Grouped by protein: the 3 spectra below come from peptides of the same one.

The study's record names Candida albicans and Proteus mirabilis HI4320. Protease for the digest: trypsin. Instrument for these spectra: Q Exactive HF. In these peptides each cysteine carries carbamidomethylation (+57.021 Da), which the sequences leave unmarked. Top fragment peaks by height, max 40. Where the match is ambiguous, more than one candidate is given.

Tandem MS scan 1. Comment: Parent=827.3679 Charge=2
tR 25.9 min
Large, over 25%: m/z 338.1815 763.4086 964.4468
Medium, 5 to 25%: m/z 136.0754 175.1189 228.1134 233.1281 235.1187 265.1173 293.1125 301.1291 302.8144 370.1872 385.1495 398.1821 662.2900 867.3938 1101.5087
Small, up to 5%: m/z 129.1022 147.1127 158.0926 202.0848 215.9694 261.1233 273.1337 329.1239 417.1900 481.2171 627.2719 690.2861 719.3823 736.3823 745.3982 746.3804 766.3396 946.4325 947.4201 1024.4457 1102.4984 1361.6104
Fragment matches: y1 +R 175.12, y2 +Y 338.18, y6 766.34, y7 +T 867.39, y8 +P 964.45, y9 +H 1101.51, y11 +PY 1361.61, b2 +YE 293.11, b5 +PYH 690.29, y1-NH3 158.09, y8-H2O 946.43, y8-NH3 947.42, a2 265.12, a5 662.29, internal PY-CO 233.13, internal HP 235.12, internal PY 261.12, internal YH-CO 273.13, internal YH 301.13, internal PYH 398.18, internal PTANQD 627.27, imm Y 136.08
Interpretation: YEPYHPTANQDYR (0.99)

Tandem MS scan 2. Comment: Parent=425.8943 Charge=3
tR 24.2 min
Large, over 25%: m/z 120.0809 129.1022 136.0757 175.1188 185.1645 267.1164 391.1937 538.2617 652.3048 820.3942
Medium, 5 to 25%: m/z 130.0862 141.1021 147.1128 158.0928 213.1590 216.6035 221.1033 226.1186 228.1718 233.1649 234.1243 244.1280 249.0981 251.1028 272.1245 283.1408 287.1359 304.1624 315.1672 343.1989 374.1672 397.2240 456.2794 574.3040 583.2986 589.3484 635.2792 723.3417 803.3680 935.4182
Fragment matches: y1 +R 175.12, y2 +E 304.16, y3 +S 391.19, y4 +F 538.26, y5 +N 652.30, y6 +A 723.34, y7 +P 820.39, y8 +D 935.42, b2 +IV 213.16, b4 +KD 456.28, y1-NH3 158.09, y2-NH3 287.14, y3-NH3 374.17, y5-NH3 635.28, y7-NH3 803.37, a2 185.16, internal VK 228.17, internal KD 244.13, internal PAN 283.14, internal VKD 343.20, imm F 120.08
Interpretation: IVKDPANFSER (0.99)

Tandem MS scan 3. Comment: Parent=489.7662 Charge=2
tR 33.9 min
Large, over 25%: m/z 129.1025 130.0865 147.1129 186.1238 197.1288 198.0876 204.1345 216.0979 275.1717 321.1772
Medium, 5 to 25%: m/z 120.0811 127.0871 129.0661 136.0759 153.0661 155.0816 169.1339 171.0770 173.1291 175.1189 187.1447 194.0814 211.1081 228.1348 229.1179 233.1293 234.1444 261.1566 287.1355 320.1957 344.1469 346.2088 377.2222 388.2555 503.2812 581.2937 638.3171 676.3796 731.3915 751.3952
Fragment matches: y1 +K 147.11, y2 +S 234.14, y3 +S 321.18, y5 +PY 581.29, y6 +G 638.32, y7 +L 751.40, b2 +VQ 228.13, y1-H2O 129.10, y1-NH3 130.09, b2-NH3 211.11, imm Y 136.08
Interpretation: VQLGPYSSK (0.99)
Looks chimeric with: M(ox)TDLDLAGK [z=2] - y2 204.13, y3 275.17, y4 388.26, y5 503.28, y7 731.39

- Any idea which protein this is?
  Rare lipoprotein A (rlpA, B4EV05, Proteus mirabilis).

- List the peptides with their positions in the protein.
  YEPYHPTANQDYR (48-60), IVKDPANFSER (68-78), VQLGPYSSK (306-314).

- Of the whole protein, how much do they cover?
  Sequence coverage: 33/337 residues, 10%.